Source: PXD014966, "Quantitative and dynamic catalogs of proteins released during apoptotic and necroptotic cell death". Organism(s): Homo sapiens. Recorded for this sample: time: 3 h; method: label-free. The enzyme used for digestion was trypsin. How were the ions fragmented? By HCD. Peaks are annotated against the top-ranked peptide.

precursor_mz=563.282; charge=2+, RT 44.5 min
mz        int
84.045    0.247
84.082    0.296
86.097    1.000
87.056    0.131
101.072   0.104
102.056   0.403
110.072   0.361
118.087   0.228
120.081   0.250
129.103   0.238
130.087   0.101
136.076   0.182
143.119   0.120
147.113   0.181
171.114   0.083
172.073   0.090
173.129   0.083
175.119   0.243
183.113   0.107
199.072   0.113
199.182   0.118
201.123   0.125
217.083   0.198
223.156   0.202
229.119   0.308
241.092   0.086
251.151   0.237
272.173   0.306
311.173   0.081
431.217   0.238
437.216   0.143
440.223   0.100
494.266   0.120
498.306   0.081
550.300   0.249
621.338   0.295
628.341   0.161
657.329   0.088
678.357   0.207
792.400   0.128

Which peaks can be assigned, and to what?
86.097 imm(L/I)
102.056 imm(E)
110.072 imm(H)
229.119 y2-H2O
621.338 b6
550.300 b5
84.045 imm(E-H2O)
431.217 b9-H2O^2
251.151 b2
118.087 y1
678.357 b7
223.156 a2
217.083 internal SE
437.216 b4
87.056 imm(N)
792.400 b8
199.072 internal SE-H2O
440.223 b9^2
172.073 internal GN
311.173 b6^2

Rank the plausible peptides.
HIADLAGNSEV
Match confidence: very strong
Runners-up: none found

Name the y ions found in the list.
y1.